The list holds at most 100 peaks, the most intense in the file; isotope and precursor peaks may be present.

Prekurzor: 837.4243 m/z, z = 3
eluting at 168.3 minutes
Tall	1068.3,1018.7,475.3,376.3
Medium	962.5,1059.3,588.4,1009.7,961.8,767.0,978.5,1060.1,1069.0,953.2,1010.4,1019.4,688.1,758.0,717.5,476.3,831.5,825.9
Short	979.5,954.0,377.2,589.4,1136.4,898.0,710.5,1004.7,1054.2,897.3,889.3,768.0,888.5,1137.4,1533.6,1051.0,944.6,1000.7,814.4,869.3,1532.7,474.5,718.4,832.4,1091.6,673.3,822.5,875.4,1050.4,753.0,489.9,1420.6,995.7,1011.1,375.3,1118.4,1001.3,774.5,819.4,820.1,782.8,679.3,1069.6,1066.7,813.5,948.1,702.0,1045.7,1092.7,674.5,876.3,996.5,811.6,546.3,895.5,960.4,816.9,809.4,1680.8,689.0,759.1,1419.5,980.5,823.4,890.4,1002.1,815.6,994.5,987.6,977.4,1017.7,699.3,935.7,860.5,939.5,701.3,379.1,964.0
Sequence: AAHVFFTDSC[+57.0215]PDALFNELVK[+229.1629]
Conf.: near certain
Mods: carbamidomethylation on C10 and a TMT 6/10/11-plex tag on K20
Calculated mass: 2509.2514 Da
Precursor error: -0.1 ppm
Protein: Syntaxin-binding protein 1 (STXBP1, P61764)
Organism: Homo sapiens
Fragment ions:
b19(2+): 1068.3
b18(2+): 1018.7
y2: 475.3
y1: 376.3
b19-H2O(2+): 1059.3
y3: 588.4
b18-H2O(2+): 1009.7
b17(2+): 961.8
b14(2+): 767.0
y6: 978.5
b17-H2O(2+) or b17-NH3(2+): 953.2
y10(2+): 688.1
b14-H2O(2+): 758.0
y4: 717.5
y2 iso1: 476.3
y5: 831.5
y6 iso1: 979.5
y1 iso1: 377.2
y3 iso1: 589.4
b10: 1136.4
b13(2+): 710.5
b8: 889.3
b10 iso1: 1137.4
b14 iso1: 1533.6
y5-NH3: 814.4
b14: 1532.7
y4 iso1: 718.4
y5 iso1: 832.4
y7: 1091.6
b6: 673.3
b7: 774.5
y16(2+): 1066.7
y5-H2O: 813.5
y7 iso1: 1092.7
y12(2+): 811.6
y7(2+): 546.3
b13: 1419.5
b8 iso1: 890.4
y5-NH3 iso1: 815.6

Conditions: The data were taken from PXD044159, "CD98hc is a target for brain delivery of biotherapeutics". Species: Homo sapiens. Protein digestion was performed with trypsin. The mass spectrometer used was Orbitrap Fusion, with CID as the fragmentation method. Fragment tolerance: 0.5 m/z.